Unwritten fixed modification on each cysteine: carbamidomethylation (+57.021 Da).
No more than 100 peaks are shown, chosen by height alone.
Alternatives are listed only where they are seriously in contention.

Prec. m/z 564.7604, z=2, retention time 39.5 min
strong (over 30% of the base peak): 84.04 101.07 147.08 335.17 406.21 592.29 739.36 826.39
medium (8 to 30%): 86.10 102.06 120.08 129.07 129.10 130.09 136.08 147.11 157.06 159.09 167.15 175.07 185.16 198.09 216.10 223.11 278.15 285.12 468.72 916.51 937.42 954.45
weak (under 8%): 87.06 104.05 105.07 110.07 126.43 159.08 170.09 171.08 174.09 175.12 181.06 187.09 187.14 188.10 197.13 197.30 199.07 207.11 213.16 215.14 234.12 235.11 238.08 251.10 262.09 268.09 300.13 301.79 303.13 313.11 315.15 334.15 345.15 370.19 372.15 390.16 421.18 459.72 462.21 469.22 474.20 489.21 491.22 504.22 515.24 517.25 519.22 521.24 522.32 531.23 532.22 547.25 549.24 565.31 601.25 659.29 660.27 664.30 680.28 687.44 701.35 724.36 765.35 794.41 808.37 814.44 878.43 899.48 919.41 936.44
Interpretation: SSQSFWAGMK, 99%
Modifications: none
Chemical formula: C50H73N13O15S
Intensity explained: 76%
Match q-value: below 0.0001
Species: Sordaria macrospora
Measured neutral mass: 1127.506 Da
Order not fixed by the main ion series: none
Peaks accounted for: imm. Q-NH3 = 84.04, imm. Q = 101.07, imm. M = 104.05, imm. F = 120.08, internal-AG = 129.07, y1-H2O+ = 129.10, y1-NH3+ = 130.09, a2+ = 147.08, y1+ = 147.11, b2-H2O+ = 157.06, imm. W = 159.09, b2+ = 175.07, internal-SQ-CO = 188.10, internal-SQ-H2O = 198.09, internal-SF-CO = 207.11, internal-SQ = 216.10, internal-SF = 235.11, y2+ = 278.15, b3-H2O+ = 285.12, b3+ = 303.13, internal-WAG = 315.15, internal-FW = 334.15, y3+ = 335.17, y6++ = 370.19, b4-H2O+ = 372.15, b4+ = 390.16, y4+ = 406.21, internal-SFW = 421.18, y8-H2O++ = 468.72, y8-NH3++ = 469.22, b5-H2O+ = 519.22, y9++ = 521.24, internal-QSFW = 549.24, y5+ = 592.29, y6+ = 739.36, y7+ = 826.39, y8-H2O+ = 936.44, y8-NH3+ = 937.42, y8+ = 954.45

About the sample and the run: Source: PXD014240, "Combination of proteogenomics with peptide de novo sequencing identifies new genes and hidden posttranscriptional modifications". Organism(s): Sordaria macrospora. Experimental condition: strain: R19027 (wild type); genotype: wild type; genome: PRJNA391581; material: mycelium; time: 7 days; medium: BMM liquid medium; method: trypsin digestion, pH 8. Digestion was done with trypsin.